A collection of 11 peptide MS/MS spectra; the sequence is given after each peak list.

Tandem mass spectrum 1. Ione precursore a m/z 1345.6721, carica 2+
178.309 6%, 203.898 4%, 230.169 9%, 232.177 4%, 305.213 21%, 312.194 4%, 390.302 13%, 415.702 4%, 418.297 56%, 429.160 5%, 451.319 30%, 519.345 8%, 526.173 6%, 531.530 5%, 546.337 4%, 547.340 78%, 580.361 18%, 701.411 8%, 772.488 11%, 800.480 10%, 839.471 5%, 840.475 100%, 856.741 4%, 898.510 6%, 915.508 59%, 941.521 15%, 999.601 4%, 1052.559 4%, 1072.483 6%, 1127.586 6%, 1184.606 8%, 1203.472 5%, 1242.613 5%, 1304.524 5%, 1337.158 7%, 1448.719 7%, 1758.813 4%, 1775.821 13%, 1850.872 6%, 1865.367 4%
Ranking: {"[TMTpro]-IEPGVDPDDTYNETPYEK[TMTpro]": "99%"}
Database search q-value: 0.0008
Matched peaks:
  840.475 y4
  547.340 b2
  915.508 b6
  418.297 b1
  451.319 y1
  305.213 cleaved tag
  580.361 y2
  941.521 y5
  390.302 a1
  1775.821 y12
  772.488 a5
  800.480 b5
  701.411 b4
  519.345 a2
  1184.606 y7
  1448.719 y9
  1337.158 p-NH3^2
  1127.586 b8
  1242.613 b9
  429.160 internal PDDT
  1052.559 y6-H2O

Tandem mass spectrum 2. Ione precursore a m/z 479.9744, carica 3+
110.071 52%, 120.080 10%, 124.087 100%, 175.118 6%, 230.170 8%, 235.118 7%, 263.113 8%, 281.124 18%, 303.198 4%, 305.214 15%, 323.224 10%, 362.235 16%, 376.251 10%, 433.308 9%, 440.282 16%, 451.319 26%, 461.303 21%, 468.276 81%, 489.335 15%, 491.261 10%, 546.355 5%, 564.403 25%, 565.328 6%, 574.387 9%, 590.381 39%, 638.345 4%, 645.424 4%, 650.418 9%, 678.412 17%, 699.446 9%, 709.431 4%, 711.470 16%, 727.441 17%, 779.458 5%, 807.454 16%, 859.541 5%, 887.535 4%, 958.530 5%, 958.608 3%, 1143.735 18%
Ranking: {"[TMTpro]-ALTHFLK[TMTpro]": "99%"}
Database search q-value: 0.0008
Matched peaks:
  110.071 Imm-H
  590.381 b3
  451.319 y1
  564.403 y2
  727.441 b4
  711.470 y3
  489.335 b2
  305.214 cleaved tag
  120.080 Imm-F
  376.251 b1
  433.308 y1-H2O
  699.446 a4
  709.431 b4-H2O

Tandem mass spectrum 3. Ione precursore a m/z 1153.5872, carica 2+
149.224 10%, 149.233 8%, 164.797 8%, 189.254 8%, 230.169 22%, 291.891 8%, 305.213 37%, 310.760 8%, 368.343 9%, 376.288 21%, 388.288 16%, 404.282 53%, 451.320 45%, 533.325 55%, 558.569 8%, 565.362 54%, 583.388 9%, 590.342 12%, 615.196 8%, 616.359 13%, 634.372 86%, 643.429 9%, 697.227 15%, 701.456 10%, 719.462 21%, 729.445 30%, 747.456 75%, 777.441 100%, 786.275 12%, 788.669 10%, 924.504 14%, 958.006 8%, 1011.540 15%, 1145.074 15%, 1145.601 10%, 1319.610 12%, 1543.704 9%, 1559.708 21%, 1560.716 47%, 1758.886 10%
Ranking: {"[+304.2071]-VETLPGSC[+45.9877]GTSFPDNK[+304.2071]": "90%"}
Matched peaks:
  777.441 y4
  634.372 b3
  747.456 b4
  533.325 b2
  565.362 y2
  404.282 b1
  451.320 y1
  305.213 cleaved tag
  729.445 b4-H2O
  376.288 a1
  719.462 a4
  1559.708 y12
  1011.540 y6
  1145.074 p-NH3^2
  924.504 y5
  616.359 b3-H2O

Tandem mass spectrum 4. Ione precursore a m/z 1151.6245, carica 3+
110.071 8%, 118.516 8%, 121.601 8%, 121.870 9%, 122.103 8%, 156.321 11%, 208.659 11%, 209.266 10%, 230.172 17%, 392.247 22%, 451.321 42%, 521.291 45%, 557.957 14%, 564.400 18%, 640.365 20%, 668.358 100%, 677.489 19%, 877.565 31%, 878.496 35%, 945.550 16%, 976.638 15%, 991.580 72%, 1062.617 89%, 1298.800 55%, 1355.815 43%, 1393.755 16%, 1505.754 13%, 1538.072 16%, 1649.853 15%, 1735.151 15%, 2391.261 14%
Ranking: {"[TMTpro]-SEFPILAPGGGEGEEVSHGPPQVAELLK[TMTpro]": "90%"}
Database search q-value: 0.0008
Matched peaks:
  668.358 b3
  1062.617 b7
  991.580 b6
  1298.800 y9
  521.291 b2
  1355.815 y10
  451.321 y1
  878.496 b5
  877.565 y5
  392.247 b1
  640.365 a3
  677.489 y3
  564.400 y2
  976.638 y6
  2391.261 y21
  110.071 Imm-H

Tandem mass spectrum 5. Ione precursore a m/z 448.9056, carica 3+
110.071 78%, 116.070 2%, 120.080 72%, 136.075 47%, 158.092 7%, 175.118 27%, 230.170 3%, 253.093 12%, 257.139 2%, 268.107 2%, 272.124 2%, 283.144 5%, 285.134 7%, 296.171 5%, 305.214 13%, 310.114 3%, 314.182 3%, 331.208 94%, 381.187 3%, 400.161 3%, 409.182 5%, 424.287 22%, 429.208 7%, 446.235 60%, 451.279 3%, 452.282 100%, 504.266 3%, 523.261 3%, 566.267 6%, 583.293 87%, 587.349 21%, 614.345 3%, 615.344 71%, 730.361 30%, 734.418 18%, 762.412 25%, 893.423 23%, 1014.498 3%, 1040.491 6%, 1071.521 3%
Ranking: {"[TMTpro]-FYFHDGVR": "99%"}
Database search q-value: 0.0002
Matched peaks:
  452.282 b1
  331.208 y3
  583.293 y5
  110.071 Imm-H
  120.080 Imm-F
  615.344 b2
  446.235 y4
  136.075 Imm-Y
  730.361 y6
  175.118 y1
  762.412 b3
  893.423 y7
  424.287 a1
  587.349 a2
  734.418 a3
  305.214 cleaved tag
  253.093 internal HD
  158.092 y1-NH3
  429.208 y4-NH3
  285.134 internal FH
  566.267 y5-NH3
  283.144 y5-H2O^2
  409.182 internal HDGV
  314.182 y3-NH3
  1014.498 b5
  1071.521 b6
  310.114 internal HDG
  400.161 internal FHD
  257.139 internal FH-CO
  272.124 internal DGV

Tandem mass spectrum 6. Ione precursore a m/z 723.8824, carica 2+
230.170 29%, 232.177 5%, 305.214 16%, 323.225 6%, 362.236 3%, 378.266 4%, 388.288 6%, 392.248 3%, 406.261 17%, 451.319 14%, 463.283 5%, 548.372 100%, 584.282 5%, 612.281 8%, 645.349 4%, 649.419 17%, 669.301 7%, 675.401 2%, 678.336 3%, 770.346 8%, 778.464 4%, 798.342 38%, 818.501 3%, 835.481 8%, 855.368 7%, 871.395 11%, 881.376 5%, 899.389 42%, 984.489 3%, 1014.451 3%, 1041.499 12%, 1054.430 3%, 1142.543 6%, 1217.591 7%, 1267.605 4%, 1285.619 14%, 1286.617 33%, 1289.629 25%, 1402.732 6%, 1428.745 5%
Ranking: {"[+304.2071]-TGC[+45.9877]GETPK[+304.2071]": "90%"}
Matched peaks:
  548.372 y2
  899.389 b6
  798.342 b5
  649.419 y3
  406.261 b1
  305.214 cleaved tag
  451.319 y1
  1041.499 y7
  871.395 a6
  770.346 a5
  612.281 b3
  835.481 y5
  669.301 b4
  463.283 b2
  584.282 a3
  881.376 b6-H2O
  378.266 a1
  778.464 y4
  984.489 y6

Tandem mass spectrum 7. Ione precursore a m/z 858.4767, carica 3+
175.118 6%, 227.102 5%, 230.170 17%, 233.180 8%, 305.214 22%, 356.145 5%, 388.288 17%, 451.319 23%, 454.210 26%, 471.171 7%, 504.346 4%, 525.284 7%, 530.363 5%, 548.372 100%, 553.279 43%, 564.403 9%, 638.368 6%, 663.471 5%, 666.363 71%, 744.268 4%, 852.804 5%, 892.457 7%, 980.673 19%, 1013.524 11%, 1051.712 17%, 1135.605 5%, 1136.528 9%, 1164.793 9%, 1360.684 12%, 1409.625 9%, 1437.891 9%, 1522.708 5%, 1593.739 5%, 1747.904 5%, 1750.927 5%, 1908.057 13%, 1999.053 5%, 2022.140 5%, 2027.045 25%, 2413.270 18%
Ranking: {"[+304.2071]-C[+45.9877]VLPEEDSGELAK[+304.2071]PK[+304.2071]": "90%"}
Matched peaks:
  548.372 y2
  666.363 b3
  553.279 b2
  454.210 b1
  451.319 y1
  305.214 cleaved tag
  980.673 y3
  1051.712 y4
  1908.057 y12
  1013.524 b13^2
  1164.793 y5
  1136.528 b7
  1409.625 b10
  1437.891 y8
  892.457 b5
  471.171 internal PEED
  525.284 a2
  638.368 a3
  1522.708 b11
  1593.739 b12
  227.102 internal PE
  530.363 y2-H2O
  852.804 p-NH3^3
  356.145 internal PEE
  504.346 internal AK[+304.2071]

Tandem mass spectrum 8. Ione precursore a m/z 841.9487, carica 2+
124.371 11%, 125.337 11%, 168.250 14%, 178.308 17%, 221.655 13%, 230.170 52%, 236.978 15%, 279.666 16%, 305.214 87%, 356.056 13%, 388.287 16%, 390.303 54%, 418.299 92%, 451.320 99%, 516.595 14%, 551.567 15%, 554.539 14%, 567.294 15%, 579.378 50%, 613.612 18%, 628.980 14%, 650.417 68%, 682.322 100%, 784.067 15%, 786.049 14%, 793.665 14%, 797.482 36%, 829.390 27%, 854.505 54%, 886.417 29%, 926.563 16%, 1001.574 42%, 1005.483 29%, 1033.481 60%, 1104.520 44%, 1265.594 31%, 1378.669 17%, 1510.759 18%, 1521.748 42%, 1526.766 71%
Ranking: {"[+304.2071]-IC[+45.9877]DFGFAQK[+304.2071]": "90%"}
Matched peaks:
  682.322 b3
  451.320 y1
  418.299 b1
  305.214 cleaved tag
  650.417 y3
  1033.481 b6
  390.303 a1
  854.505 y5
  579.378 y2
  1104.520 b7
  1001.574 y6
  797.482 y4
  1265.594 y8
  886.417 b5
  1005.483 a6
  829.390 b4
  567.294 b2

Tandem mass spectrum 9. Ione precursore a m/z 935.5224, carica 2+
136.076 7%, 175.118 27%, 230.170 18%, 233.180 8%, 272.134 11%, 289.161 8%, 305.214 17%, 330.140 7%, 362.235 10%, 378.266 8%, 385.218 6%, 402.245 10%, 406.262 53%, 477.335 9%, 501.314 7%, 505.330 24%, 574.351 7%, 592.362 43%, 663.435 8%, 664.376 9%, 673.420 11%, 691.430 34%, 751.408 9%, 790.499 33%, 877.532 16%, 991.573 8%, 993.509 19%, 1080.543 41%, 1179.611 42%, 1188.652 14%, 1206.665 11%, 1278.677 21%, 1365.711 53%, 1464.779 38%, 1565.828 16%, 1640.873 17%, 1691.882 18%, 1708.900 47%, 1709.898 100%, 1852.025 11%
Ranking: {"[TMTpro]-TVSVVSGGQSYVLNR": "99%"}
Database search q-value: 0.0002
Matched peaks:
  406.262 b1
  1365.711 y13
  592.362 b3
  1179.611 y11
  1080.543 y10
  1464.779 y14
  691.430 b4
  790.499 b5
  175.118 y1
  505.330 b2
  1278.677 y12
  993.509 y9
  305.214 cleaved tag
  877.532 b6
  1188.652 b10-H2O
  272.134 y2-NH3
  1206.665 b10
  673.420 b4-H2O
  402.245 y3
  477.335 a2
  751.408 y6
  664.376 y5
  289.161 y2
  378.266 a1
  991.573 b8
  663.435 a4
  501.314 y4
  574.351 b3-H2O
  136.076 Imm-Y
  330.140 internal SGGQ
  385.218 y3-NH3

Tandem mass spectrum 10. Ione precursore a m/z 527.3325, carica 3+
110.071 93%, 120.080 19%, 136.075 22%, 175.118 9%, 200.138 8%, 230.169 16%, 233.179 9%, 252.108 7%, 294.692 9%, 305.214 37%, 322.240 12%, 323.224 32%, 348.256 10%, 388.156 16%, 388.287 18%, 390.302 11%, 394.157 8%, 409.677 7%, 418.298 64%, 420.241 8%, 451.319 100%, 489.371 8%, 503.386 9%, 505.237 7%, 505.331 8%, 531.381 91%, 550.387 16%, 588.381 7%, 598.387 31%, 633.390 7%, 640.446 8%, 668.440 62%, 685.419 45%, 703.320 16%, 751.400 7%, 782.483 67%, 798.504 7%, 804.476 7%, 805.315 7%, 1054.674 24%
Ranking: {"[TMTpro]-LIHNLSFK[TMTpro]": "99%"}
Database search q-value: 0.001
Matched peaks:
  451.319 y1
  110.071 Imm-H
  531.381 b2
  782.483 b4
  418.298 b1
  668.440 b3
  685.419 y3
  305.214 cleaved tag
  598.387 y2
  120.080 Imm-F
  390.302 a1
  503.386 a2
  640.446 a3
  798.504 y4
  252.108 internal HN

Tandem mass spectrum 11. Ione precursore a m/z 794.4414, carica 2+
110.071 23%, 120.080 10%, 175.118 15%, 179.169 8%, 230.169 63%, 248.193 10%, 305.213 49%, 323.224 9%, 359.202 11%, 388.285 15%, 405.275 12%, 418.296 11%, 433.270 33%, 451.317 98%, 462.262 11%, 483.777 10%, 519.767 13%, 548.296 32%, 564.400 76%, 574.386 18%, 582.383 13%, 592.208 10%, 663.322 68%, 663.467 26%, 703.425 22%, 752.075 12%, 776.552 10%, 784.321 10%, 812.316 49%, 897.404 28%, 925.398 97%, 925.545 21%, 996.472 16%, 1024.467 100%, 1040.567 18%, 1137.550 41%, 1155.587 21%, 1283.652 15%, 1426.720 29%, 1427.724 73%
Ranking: {"[+304.2071]-QDDC[+45.9877]LVLK[+304.2071]": "90%"}
Matched peaks:
  1024.467 b6
  451.317 y1
  925.398 b5
  564.400 y2
  663.322 b3
  305.213 cleaved tag
  812.316 b4
  1137.550 b7
  433.270 b1
  548.296 b2
  897.404 a5
  663.467 y3
  925.545 y5
  1155.587 y7
  1040.567 y6
  996.472 a6
  405.275 a1
  784.321 a4
  776.552 y4

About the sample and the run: The sample derives from Mus musculus. The sample was digested using trypsin. Instrument | Orbitrap Fusion Lumos.